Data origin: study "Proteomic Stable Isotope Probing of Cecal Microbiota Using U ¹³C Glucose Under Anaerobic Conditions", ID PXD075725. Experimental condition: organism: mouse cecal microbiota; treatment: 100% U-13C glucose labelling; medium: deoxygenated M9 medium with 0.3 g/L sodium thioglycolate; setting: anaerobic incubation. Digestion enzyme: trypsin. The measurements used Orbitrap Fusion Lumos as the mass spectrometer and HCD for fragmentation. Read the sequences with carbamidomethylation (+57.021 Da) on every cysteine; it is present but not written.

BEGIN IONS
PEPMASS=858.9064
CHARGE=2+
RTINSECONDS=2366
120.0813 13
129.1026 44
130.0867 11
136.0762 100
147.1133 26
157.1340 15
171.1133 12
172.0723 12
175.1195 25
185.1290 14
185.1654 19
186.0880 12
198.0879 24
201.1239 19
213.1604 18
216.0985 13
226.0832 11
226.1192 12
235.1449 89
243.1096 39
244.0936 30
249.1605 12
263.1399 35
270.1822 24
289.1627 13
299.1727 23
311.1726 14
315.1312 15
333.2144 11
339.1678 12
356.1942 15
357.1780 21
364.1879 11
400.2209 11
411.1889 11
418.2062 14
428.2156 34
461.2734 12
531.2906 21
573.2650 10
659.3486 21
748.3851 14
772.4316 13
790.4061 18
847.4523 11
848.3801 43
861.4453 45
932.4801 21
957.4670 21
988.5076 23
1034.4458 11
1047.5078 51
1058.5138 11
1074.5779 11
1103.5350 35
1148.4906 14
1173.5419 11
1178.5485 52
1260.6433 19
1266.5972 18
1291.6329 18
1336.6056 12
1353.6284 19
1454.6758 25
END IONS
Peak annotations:
- 175.1195: y_1+ +R
- 289.1627: y_2+ +N
- 418.2062: y_3+ +E
- 531.2906: y_4+ +L
- 659.3486: y_5+ +Q
- 772.4316: y_6+ +L
- 988.5076: y_8+ +ES
- 1103.5350: y_9+ +D
- 1266.5972: y_10+ +Y
- 1353.6284: y_11+ +S
- 1454.6758: y_12+ +T
- 263.1399: b_2+ +YV
- 364.1879: b_3+ +T
- 1336.6056: y_11-NH3+
- 235.1449: a_2+
- 339.1678: int(LEN-H2O)
- 357.1780: int(LEN)
- 136.0762: Imm-Y
Assignment: YVTSYDESLQLENR - 99%
Modifications: none | Calculated mass: 1715.8002 Da | Precursor error: -1.2 ppm | Intensity explained: 36% | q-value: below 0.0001